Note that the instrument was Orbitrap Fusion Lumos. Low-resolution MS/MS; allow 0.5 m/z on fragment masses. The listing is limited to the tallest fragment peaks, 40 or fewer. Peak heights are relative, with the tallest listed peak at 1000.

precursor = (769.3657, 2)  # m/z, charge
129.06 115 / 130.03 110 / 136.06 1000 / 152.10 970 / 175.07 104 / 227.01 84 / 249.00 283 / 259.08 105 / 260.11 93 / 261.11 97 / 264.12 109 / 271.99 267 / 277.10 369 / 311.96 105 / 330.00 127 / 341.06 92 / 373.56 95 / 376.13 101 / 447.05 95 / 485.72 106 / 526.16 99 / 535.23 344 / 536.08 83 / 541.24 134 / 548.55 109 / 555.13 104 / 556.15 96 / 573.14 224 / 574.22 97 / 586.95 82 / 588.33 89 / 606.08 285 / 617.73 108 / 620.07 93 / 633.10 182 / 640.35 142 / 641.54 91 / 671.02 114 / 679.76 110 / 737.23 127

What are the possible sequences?
LYVAQQMAPPS(+79.97)PR
Estimated probability: 99%

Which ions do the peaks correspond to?
175.07,y1
271.99,y2
633.10,y5
277.10,b2
376.13,b3
447.05,b4
341.06,y3-H3PO4
535.23,y5-H3PO4
737.23,y7-H3PO4
259.08,b2-H2O
249.00,a2
136.06,Imm-Y